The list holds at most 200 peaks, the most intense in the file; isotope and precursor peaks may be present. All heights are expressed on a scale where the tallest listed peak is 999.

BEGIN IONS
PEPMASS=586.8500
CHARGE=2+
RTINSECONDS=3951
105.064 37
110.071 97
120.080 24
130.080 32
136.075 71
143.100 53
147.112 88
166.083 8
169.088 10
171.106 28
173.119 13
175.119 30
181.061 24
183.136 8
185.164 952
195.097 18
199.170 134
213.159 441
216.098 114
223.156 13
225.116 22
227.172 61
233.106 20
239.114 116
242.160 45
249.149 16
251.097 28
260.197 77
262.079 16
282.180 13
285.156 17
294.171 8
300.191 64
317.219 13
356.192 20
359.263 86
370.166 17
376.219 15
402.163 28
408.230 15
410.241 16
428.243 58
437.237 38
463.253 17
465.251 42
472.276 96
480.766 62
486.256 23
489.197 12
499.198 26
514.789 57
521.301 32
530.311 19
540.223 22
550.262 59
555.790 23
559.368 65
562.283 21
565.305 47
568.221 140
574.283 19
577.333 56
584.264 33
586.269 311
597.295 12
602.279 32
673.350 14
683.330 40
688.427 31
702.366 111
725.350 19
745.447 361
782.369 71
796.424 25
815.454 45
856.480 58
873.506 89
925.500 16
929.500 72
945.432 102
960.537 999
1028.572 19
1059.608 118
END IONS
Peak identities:
- y1, 147.112
- a2, 185.164
- b2, 213.159
- internal SQ, 216.098
- y2, 260.197
- b3-H2O, 282.180
- b3, 300.191
- y3, 359.263
- internal SQGE, 402.163
- b4-H2O, 410.241
- b4, 428.243
- y9 2+, 480.766
- y10-H2O 2+, 521.301
- y10 2+, 530.311
- b6-NH3, 597.295
- b7-H2O, 683.330
- y6, 688.427
- y7, 745.447
- b8-H2O, 796.424
- y8-NH3, 856.480
- y8, 873.506
- y9, 960.537
- y10, 1059.608
What it could be: {"IVSQGESIVLK": 0.99}
PTMs: none; Monoisotopic mass: 1171.6812 Da; Source protein: Basement membrane proteoglycan (HPBE_LOCUS6494, A0A183FI25); Residues: 719-729; Observed mass: 1171.685 Da; Residues the ladder does not order: E6-I8

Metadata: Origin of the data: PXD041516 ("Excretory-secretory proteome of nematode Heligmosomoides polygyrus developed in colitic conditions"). Material from Heligmosomoides polygyrus bakeri was analysed. Enzymatic digestion was performed using trypsin. Spectrometer: LTQ Orbitrap Elite.